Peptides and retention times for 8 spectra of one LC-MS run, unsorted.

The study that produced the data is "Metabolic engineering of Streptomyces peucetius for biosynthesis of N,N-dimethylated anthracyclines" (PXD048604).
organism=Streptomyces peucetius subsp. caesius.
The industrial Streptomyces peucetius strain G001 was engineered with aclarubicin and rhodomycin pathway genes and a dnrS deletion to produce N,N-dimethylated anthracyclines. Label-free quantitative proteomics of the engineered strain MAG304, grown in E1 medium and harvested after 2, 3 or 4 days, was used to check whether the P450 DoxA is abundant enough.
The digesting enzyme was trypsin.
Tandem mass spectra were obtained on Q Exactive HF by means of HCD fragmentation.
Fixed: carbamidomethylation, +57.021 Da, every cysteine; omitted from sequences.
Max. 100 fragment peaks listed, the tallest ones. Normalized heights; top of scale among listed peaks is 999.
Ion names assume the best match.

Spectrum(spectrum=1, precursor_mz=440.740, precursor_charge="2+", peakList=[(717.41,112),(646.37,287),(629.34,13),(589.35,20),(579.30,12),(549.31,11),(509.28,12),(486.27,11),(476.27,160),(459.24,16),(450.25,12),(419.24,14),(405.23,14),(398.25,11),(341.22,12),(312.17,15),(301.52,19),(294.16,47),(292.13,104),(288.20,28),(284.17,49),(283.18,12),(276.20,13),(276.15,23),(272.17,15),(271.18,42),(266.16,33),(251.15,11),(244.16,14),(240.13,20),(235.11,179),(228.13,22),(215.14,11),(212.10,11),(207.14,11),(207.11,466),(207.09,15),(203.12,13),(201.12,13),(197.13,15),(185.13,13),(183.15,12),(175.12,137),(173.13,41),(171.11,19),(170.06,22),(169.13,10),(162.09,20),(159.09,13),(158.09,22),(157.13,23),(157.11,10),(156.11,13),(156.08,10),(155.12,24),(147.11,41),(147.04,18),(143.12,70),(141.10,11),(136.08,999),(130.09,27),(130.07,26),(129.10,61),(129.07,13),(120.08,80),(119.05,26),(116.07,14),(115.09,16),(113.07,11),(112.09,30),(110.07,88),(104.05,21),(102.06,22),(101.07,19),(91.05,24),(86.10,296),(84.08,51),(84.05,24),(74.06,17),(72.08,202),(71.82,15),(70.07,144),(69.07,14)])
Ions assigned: y1 +R = 175.12 | y2 +L = 288.20 | y3 +M = 419.24 | y4 +G = 476.27 | y5 +L = 589.35 | y6 +G = 646.37 | y7 +A = 717.41 | b2 +YA = 235.11 | b3 +G = 292.13 | y1-H2O = 157.11 | y1-NH3 = 158.09 | y2-NH3 = 271.18 | y4-NH3 = 459.24 | y6-NH3 = 629.34 | a2 = 207.11 | internal-AG-CO = 101.07 | internal-AG = 129.07 | internal-GL-CO = 143.12 | internal-GL = 171.11 | internal-GLG = 228.13 | immonium L/I = 86.10 | immonium M = 104.05 | immonium R-NH3 = 112.09 | immonium Y = 136.08
Candidates:
#1 YAGLGMLR (99%)
RT (min): 42.2

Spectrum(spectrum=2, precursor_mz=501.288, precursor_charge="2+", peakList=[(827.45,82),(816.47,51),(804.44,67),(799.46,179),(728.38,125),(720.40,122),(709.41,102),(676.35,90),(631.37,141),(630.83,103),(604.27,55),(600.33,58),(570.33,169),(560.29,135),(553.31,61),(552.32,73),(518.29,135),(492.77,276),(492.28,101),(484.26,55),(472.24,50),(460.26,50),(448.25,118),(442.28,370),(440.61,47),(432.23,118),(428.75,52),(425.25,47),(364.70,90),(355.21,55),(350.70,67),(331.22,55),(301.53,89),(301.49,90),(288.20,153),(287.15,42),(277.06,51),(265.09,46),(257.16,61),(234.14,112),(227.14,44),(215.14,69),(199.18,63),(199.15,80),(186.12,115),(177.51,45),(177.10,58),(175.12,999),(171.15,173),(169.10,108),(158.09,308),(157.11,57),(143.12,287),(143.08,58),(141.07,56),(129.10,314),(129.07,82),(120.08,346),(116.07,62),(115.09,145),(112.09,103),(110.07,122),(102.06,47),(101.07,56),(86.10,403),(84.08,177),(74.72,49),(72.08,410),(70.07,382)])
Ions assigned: y1 +R = 175.12 | y4 +PAV = 442.28 | y5 +Q = 570.33 | b2 +AG = 129.07 | b4 +FR = 432.23 | b5 +Q = 560.29 | b7 +PA = 728.38 | b7 2+ = 364.70 | b8 +V = 827.45 | y1-H2O = 157.11 | y1-NH3 = 158.09 | y2-NH3 = 257.16 | y4-NH3 = 425.25 | y5-NH3 = 553.31 | y6-NH3 = 709.41 | y6-NH3 2+ = 355.21 | a2 = 101.07 | a8 = 799.46 | parent-H2O 2+ = 492.28 | parent-NH3 2+ = 492.77 | internal-PA = 169.10 | immonium P = 70.07 | immonium V = 72.08 | immonium R-NH3 = 112.09 | immonium F = 120.08
Candidates:
#1 AGFRQPAVR (99%)
RT (min): 22.5

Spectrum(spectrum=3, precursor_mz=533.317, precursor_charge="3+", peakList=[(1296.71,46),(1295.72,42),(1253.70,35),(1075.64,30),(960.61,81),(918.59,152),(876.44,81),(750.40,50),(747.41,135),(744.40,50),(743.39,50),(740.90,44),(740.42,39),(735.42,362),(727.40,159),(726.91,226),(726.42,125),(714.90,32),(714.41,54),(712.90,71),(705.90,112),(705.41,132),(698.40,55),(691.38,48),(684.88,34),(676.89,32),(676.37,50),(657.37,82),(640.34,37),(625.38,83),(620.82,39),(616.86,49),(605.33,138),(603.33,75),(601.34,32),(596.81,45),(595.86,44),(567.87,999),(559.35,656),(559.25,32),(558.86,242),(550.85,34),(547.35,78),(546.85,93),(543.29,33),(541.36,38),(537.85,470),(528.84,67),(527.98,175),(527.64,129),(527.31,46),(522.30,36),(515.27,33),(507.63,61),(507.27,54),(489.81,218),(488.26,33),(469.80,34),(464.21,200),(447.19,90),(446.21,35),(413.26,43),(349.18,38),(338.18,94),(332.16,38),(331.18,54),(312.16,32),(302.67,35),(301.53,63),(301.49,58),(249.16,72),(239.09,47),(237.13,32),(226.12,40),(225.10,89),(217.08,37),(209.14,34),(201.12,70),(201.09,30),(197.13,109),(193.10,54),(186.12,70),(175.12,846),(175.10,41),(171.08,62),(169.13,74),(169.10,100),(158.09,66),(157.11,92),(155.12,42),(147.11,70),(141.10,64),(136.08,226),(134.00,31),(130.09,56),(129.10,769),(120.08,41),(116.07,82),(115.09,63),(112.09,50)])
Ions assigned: y1 +R = 175.12 | y4 +PLR = 541.36 | y7 2+ +GAR = 413.26 | y8 2+ +L = 469.80 | y10 2+ +PV = 567.87 | y11 2+ +D = 625.38 | y13 2+ +GY = 735.42 | b2 +KG = 186.12 | b3 +Y = 349.18 | b4 +D = 464.21 | y1-H2O = 157.11 | y1-NH3 = 158.09 | y10-NH3 2+ = 559.35 | y11-NH3 2+ = 616.86 | y12-NH3 2+ = 698.40 | y13-H2O 2+ = 726.42 | y13-NH3 2+ = 726.91 | b2-NH3 = 169.10 | b3-H2O = 331.18 | b3-NH3 = 332.16 | b4-H2O = 446.21 | b4-NH3 = 447.19 | parent-H2O 3+ = 527.31 | parent-NH3 3+ = 527.64 | internal-PV-CO = 169.13 | internal-PV = 197.13 | immonium R-NH3 = 112.09 | immonium Y = 136.08 | parent-NH3 3+ isotope = 527.98
Candidates:
#1 KGYDPVLGARPLRR (99%)
RT (min): 28.3

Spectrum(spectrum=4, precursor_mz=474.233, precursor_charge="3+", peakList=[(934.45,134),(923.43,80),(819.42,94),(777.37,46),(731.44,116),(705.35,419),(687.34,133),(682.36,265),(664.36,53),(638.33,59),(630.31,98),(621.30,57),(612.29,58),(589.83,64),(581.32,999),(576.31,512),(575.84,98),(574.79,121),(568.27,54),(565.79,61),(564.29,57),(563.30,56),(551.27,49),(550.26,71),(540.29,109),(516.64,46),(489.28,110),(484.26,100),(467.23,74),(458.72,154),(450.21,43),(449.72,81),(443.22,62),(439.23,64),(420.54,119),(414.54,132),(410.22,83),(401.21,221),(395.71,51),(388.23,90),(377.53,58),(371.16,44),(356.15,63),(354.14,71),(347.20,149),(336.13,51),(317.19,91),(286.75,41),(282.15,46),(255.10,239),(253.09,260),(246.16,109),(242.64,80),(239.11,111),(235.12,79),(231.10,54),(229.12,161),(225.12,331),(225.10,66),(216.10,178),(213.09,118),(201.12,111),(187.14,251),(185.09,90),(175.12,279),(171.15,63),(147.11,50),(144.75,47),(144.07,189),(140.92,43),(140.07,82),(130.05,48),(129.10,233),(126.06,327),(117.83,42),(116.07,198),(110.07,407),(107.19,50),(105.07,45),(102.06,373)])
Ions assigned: y1 +R = 175.12 | y2 +A = 246.16 | y3 +T = 347.20 | y4 +H = 484.26 | y4 2+ = 242.64 | y5 +P = 581.32 | y6 +T = 682.36 | y7 +H = 819.42 | y7 2+ = 410.22 | y8 +D = 934.45 | y10 2+ +TI = 574.79 | b1 +[Acetyl]-T = 144.07 | y5-H2O = 563.30 | y5-NH3 = 564.29 | y5-H2O 2+ = 282.15 | y6-H2O = 664.36 | y7-H2O 2+ = 401.21 | y8-H2O 2+ = 458.72 | y10-H2O 2+ = 565.79 | y11-H2O 2+ = 630.31 | b2-H2O = 255.10 | b3-H2O = 356.15 | a1 = 116.07 | internal-ID-CO = 201.12 | internal-ET-H2O = 213.09 | internal-DH-CO = 225.10 | internal-ID = 229.12 | internal-ET = 231.10 | internal-PH = 235.12 | internal-HT = 239.11 | internal-DH = 253.09 | internal-DHT-H2O = 336.13 | internal-DHT = 354.14 | internal-TIDH = 467.23 | immonium E = 102.06 | immonium H = 110.07
Candidates:
#1 [Acetyl]-TETIDHTPHTAR (99%)
RT (min): 22.3

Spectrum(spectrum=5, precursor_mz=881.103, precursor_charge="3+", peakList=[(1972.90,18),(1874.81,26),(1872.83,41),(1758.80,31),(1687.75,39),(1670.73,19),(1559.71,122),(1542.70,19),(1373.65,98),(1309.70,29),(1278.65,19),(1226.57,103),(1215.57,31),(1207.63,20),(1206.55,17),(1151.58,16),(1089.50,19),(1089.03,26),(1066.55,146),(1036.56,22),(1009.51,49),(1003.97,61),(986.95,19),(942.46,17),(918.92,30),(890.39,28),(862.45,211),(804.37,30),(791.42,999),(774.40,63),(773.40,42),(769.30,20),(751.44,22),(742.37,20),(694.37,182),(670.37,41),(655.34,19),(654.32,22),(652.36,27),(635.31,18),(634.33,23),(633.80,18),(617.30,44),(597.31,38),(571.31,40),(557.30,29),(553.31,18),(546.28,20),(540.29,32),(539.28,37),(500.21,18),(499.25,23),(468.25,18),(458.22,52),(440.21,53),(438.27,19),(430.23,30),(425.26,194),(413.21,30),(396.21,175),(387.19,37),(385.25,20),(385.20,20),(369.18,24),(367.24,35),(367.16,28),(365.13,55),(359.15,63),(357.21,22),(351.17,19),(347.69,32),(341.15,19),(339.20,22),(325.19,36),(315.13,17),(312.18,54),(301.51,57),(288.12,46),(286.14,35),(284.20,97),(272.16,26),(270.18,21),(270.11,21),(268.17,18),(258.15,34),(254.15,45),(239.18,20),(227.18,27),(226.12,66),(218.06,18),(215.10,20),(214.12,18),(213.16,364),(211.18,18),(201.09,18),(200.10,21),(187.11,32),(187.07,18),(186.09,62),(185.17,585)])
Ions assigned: y2 +HR = 312.18 | y3 +I = 425.26 | y4 +D = 540.29 | y5 +G = 597.31 | y6 +P = 694.37 | y6 2+ = 347.69 | y7 +P = 791.42 | y7 2+ = 396.21 | y8 +A = 862.45 | y9 +F = 1009.51 | y10 +G = 1066.55 | y11 +C = 1226.57 | y12 +F = 1373.65 | y14 +GE = 1559.71 | y15 +Q = 1687.75 | y16 +A = 1758.80 | y17 +N = 1872.83 | b2 +LV = 213.16 | b3 +A = 284.20 | b4 +T = 385.25 | b6 +AD = 571.31 | b7 +V = 670.37 | y7-H2O = 773.40 | y7-NH3 = 774.40 | y14-NH3 = 1542.70 | y15-NH3 = 1670.73 | y23-NH3 2+ = 1206.55 | b4-H2O = 367.24 | b5-H2O = 438.27 | b6-H2O = 553.31 | b7-H2O = 652.36 | b8-H2O = 751.44 | a2 = 185.17 | internal-NA = 186.09 | internal-AD = 187.07 | internal-DV-CO = 187.11 | internal-AQ = 200.10 | internal-VN = 214.12 | internal-DV = 215.10 | internal-CG = 218.06 | internal-PGD = 270.11 | internal-ADV = 286.14 | internal-TAD = 288.12 | internal-QGE = 315.13 | internal-FCG = 365.13 | internal-PPGD = 367.16 | internal-TADV = 387.19 | internal-PPGDIH = 617.30
Candidates:
#1 LVATADVVNAQGEFCGFAPPGDIHR (99%)
RT (min): 52.5

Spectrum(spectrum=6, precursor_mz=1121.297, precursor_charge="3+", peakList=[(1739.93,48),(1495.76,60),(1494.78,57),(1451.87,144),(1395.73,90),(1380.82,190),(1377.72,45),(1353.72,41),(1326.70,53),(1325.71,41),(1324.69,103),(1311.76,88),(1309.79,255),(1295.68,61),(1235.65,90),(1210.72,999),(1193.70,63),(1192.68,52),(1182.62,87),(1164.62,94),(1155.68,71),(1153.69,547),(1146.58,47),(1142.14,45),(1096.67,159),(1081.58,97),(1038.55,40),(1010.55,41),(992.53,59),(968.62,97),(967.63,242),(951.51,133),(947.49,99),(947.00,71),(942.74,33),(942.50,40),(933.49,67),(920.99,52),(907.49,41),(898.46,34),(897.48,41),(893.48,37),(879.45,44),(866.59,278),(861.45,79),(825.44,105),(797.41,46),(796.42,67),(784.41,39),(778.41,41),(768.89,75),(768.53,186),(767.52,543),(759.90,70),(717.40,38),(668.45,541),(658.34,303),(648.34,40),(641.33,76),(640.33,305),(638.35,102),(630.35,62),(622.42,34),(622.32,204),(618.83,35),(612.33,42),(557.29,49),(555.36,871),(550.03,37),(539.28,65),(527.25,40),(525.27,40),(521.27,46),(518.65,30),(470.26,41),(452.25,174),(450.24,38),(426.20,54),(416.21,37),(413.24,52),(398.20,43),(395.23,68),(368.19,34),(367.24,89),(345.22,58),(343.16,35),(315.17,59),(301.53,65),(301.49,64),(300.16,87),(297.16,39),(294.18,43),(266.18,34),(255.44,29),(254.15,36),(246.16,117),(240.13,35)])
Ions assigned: y2 +AR = 246.16 | y3 +V = 345.22 | y5 +PL = 555.36 | y6 +L = 668.45 | y7 +V = 767.52 | y8 +V = 866.59 | y9 +T = 967.63 | y10 +E = 1096.67 | y11 +G = 1153.69 | y12 +G = 1210.72 | y13 +V = 1309.79 | y14 +A = 1380.82 | y15 +A = 1451.87 | b3 +ELG = 300.16 | b4 +L = 413.24 | b5 +G = 470.26 | b6 +S = 557.29 | b7 +T = 658.34 | b10 +PPV = 951.51 | b11 +S = 1038.55 | b13 +SG = 1182.62 | b14 +I = 1295.68 | y12-NH3 = 1193.70 | b4-H2O = 395.23 | b5-H2O = 452.25 | b6-H2O = 539.28 | b7-H2O = 640.33 | b10-H2O = 933.49 | a7 = 630.35 | a11 = 1010.55 | internal-PPV = 294.18 | internal-GLGS = 315.17 | internal-GSTP = 343.16 | internal-PPVSSG = 525.27
Candidates:
#1 ELGLGSTPPVSSGIGTTLATAAAVGGETVVLPLVAR (99%)
RT (min): 67.7

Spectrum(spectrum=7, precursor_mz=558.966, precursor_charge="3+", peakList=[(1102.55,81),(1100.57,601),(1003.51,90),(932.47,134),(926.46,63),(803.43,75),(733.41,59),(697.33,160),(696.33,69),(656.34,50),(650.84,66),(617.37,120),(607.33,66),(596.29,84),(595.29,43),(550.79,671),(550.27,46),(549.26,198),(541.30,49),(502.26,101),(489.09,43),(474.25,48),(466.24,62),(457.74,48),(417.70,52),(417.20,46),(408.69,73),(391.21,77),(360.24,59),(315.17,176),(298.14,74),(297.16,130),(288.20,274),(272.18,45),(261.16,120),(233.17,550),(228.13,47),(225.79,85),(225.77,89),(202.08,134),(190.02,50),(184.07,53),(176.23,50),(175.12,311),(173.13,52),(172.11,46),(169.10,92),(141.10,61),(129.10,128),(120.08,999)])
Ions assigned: y1 +R = 175.12 | y3 +GK = 360.24 | y5 +KE = 617.37 | y7 +AD = 803.43 | y8 +E = 932.47 | y9 +A = 1003.51 | y9 2+ = 502.26 | y10 +P = 1100.57 | y10 2+ = 550.79 | y11 2+ +L = 607.33 | y12 2+ +S = 650.84 | b2 +FL = 261.16 | y3-NH3 2+ = 172.11 | y8-H2O 2+ = 457.74 | b9-NH3 = 926.46 | a2 = 233.17 | internal-PA-CO = 141.10 | internal-PA = 169.10 | internal-NS-H2O = 184.07 | internal-NS = 202.08 | internal-LN = 228.13 | internal-LNS-H2O = 297.16 | internal-PAE = 298.14 | internal-LNS = 315.17 | immonium F = 120.08
Candidates:
#1 FLNSLPAEADKEGKR (99%)
RT (min): 31.1

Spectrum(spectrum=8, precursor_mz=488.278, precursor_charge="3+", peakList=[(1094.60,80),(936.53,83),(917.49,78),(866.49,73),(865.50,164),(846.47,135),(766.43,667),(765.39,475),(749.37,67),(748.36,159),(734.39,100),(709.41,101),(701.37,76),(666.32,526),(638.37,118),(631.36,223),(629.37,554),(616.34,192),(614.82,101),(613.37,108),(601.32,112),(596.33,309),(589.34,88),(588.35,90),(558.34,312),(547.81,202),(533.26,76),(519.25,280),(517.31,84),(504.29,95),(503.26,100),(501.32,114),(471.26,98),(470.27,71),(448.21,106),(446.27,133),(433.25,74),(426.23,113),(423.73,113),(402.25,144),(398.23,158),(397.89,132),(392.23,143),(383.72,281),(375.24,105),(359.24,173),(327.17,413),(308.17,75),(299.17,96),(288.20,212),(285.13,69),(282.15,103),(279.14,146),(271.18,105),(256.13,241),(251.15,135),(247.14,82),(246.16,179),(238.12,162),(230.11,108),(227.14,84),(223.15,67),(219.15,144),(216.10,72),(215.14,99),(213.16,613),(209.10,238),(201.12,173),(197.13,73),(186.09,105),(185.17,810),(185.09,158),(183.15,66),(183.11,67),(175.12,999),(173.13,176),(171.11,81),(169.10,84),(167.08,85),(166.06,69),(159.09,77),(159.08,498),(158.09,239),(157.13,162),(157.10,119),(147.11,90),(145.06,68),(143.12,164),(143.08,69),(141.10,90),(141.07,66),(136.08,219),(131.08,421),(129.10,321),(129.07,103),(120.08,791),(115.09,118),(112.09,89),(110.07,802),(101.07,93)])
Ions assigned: y1 +R = 175.12 | y2 +L = 288.20 | y5 +AAQ = 558.34 | y6 +A = 629.37 | y7 +H = 766.43 | y7 2+ = 383.72 | y8 +V = 865.50 | y9 +A = 936.53 | y10 2+ +A = 504.29 | y11 +S = 1094.60 | y11 2+ = 547.81 | y12 2+ +P = 596.33 | y12 3+ = 397.89 | b2 +SA = 159.08 | y1-NH3 = 158.09 | y2-NH3 = 271.18 | y4-NH3 = 470.27 | b2-H2O = 141.07 | a2 = 131.08 | internal-SAA = 230.11 | internal-PSA-H2O = 238.12 | internal-PSA = 256.13 | internal-AVH = 308.17 | internal-PSAA = 327.17 | internal-PSAAV = 426.23 | immonium Q = 101.07 | immonium H = 110.07 | immonium R-NH3 = 112.09 | y12 3+ isotope = 398.23
Candidates:
#1 SALPSAAVHAAAQLR (98%)
Probable co-eluting peptide: IVFNTGSGAGQTVFHAHAHVLGGR (5+, m/z 487.46): b2 = 213.16 | y4 = 402.25 | y5 = 501.32 | y7 = 709.41 | y8 = 846.47
RT (min): 39.6